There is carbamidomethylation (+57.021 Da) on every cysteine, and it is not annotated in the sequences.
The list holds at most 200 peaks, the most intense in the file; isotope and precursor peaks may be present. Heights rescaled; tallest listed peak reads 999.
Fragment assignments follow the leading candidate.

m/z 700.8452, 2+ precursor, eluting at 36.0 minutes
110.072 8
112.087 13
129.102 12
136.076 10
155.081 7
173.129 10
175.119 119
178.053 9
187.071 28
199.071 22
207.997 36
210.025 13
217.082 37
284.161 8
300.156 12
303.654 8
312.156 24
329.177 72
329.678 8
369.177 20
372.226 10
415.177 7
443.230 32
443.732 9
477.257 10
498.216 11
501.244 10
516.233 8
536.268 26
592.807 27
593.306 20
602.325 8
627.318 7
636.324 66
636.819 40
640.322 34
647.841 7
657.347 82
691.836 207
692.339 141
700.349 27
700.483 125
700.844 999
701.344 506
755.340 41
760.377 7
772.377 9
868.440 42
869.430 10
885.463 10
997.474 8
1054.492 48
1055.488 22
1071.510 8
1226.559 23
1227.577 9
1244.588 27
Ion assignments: 112.087 -> immonium R-NH3, 136.076 -> immonium Y, 175.119 -> y1, 187.071 -> int. GE, 199.071 -> b2-H2O, 217.082 -> b2, 300.156 -> int. IGE, 312.156 -> b3-H2O, 369.177 -> b4-H2O, 443.230 -> y6^2, 443.732 -> y6^2 iso1, 477.257 -> y3-NH3, 498.216 -> b5-H2O, 516.233 -> b5, 536.268 -> y8^2, 592.807 -> y9^2, 593.306 -> y9^2 iso1, 627.318 -> y10-H2O^2, 636.324 -> y10^2, 636.819 -> y10^2 iso1, 640.322 -> y4-NH3, 657.347 -> y4, 691.836 -> prec-H2O^2, 692.339 -> prec-H2O^2 iso1, 700.844 -> prec^2, 701.344 -> prec^2 iso1, 755.340 -> y5-NH3, 772.377 -> y5, 868.440 -> y6-NH3, 885.463 -> y6, 997.474 -> y7-NH3, 1054.492 -> y8-NH3, 1055.488 -> y8-NH3 iso1, 1071.510 -> y8, 1226.559 -> b10
Putative IDs:
1. ESIGELDYYRR: 99%
Modifications: none
Theoretical neutral mass: 1399.6732 Da
Backbone bonds with an ion: 7 of 10
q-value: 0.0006
Source protein: Oligoribonuclease (RAM_36335, A0A9R0P3T5)
Location: 154-164
Neutral mass: 1399.676 Da

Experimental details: The sample originates from Amycolatopsis mediterranei S699. Experimental condition: material: cells. The peptides result from digestion with trypsin. The experiment used Q Exactive as its mass spectrometer.